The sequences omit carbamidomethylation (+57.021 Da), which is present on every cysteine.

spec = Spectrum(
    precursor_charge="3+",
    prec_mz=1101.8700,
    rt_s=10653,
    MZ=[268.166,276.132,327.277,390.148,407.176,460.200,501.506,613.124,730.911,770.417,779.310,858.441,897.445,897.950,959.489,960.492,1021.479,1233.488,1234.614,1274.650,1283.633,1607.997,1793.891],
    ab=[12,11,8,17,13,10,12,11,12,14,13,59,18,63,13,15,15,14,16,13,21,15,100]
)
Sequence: QFMAFNGWTNSLIPAVYEQFTPTHQFTK (prob. 60%)
Neutral mass: 3302.588 Da
Peak identities: 268.166 = internal PAV; 276.132 = b2; 390.148 = b3-17; 407.176 = b3; 460.200 = b4-18; 779.310 = b7-17; 858.441 = y7; 897.445 = y15^2; 959.489 = y8; 960.492 = y8 isotope; 1234.614 = y10; 1274.650 = y22-17^2; 1793.891 = y15

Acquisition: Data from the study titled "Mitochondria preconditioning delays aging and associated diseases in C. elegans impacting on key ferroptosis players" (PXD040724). The sample was obtained from Caenorhabditis elegans. Conditions of this sample: material: whole worms; extract: tryptic digest of worm lysate. The digest was prepared with trypsin. Run on Q Exactive.